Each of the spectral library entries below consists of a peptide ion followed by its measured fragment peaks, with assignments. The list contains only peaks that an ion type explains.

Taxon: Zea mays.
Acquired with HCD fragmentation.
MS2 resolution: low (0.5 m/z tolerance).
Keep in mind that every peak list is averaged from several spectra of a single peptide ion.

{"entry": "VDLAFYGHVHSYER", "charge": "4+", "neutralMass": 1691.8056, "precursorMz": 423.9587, "MZ": [135.99,157.12,175.12,187.14,215.13,234.13,304.25,464.37,467.31,492.99,554.29,555.34,574.55,683.56,691.38,692.39,790.50,791.51,927.52,984.53,985.56,1147.62], "h": [75.46,16.08,47.64,21.54,13.56,15.17,11.73,30.32,11.56,33.92,42.26,12.18,30.69,24.19,100.00,39.61,55.46,25.72,10.79,25.70,14.97,10.86], "assignment": ["immonium Y","y1-H2O","y1","a2","b2","y3^2","y2","y7^2","y3","y8^2 or b9-H2O^2","y4","y4 iso1","y9^2","y11^2","y5","y5 iso1","y6","y6 iso1","y7","y8","y8 iso1","y9"]}
Confidence: 0.99

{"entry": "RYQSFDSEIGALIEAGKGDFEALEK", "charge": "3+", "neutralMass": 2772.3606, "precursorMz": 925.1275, "MZ": [130.13,136.05,147.16,258.17,276.20,389.35,460.33,507.46,592.53,627.77,638.54,684.58,703.82,736.49,760.72,908.58,909.66,1013.51,1014.49,1018.58,1019.74,1036.62,1093.61,1094.64,1126.65,1127.67,1164.65,1165.66,1183.66,1184.63,1226.68,1254.63,1255.64,1293.73,1294.76,1367.71,1368.73,1406.82,1480.84,1481.81,1609.85,1610.99], "h": [24.23,19.28,33.12,34.06,22.67,23.90,21.21,21.50,92.21,45.14,20.02,24.52,18.48,25.15,21.89,53.59,28.35,89.57,38.28,22.78,37.93,19.32,61.86,43.22,26.44,22.83,48.30,30.24,32.71,20.29,21.53,100.00,65.70,48.93,45.12,64.49,59.71,24.30,30.82,18.43,19.25,22.32], "assignment": ["y1-NH3","immonium Y","y1","y2-H2O","y2","y3","y4","b8^2 or y14^3","b10^2","b11^2","y12-H2O^2","b12^2","y13^2","y6","y14^2","y8","y8 iso1","b8","b8 iso1","y9-H2O","b19^2","y9","y10","y10 iso1","b9","b9 iso1","y11","y11 iso1","b10","b10 iso1","a11","b11","b11 iso1","y12","y12 iso1","b12","b12 iso1","y13","b13","b13 iso1","b14","b14 iso1"]}
Confidence: 0.99